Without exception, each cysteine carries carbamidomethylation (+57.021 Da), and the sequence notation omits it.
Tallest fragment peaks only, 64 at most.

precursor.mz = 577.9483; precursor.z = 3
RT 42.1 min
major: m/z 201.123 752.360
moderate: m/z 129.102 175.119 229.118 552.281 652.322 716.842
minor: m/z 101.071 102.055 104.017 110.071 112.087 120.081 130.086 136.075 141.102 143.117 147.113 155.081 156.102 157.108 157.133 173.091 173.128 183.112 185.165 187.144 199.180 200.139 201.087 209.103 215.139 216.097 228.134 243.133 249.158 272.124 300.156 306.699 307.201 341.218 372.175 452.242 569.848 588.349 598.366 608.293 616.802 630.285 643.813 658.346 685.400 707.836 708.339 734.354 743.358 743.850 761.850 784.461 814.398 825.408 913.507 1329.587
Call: DIAEAEAEWEKRER
Estimated confidence: 0.99
PTMs: none; Mass error: +0.4 ppm; Protein match: Cilia- and flagella- associated protein 210 (CFAP210, Q0VFZ6); Species: Homo sapiens; Order taken from the database: D1-I2, A7-E8, W9-E13
Identified fragments: [(201.123, "a2"), (752.360, "y12^2"), (652.322, "y10^2"), (229.118, "b2"), (716.842, "y11^2"), (175.119, "y1"), (552.281, "y8^2"), (201.087, "int(AE)"), (616.802, "y9^2"), (743.850, "y12-17^2"), (173.091, "int(AE-28)"), (708.339, "y11-18^2+i"), (452.242, "y6^2"), (707.836, "y11-18^2"), (300.156, "b3"), (102.055, "immonium E"), (743.358, "y12-18^2"), (112.087, "immonium R-17"), (608.293, "y9-17^2"), (272.124, "int(AEA)"), (643.813, "y10-17^2"), (157.108, "y1-18")]

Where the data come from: Source organism: Homo sapiens. Protease for the digest: trypsin. Peptide fragmentation: HCD.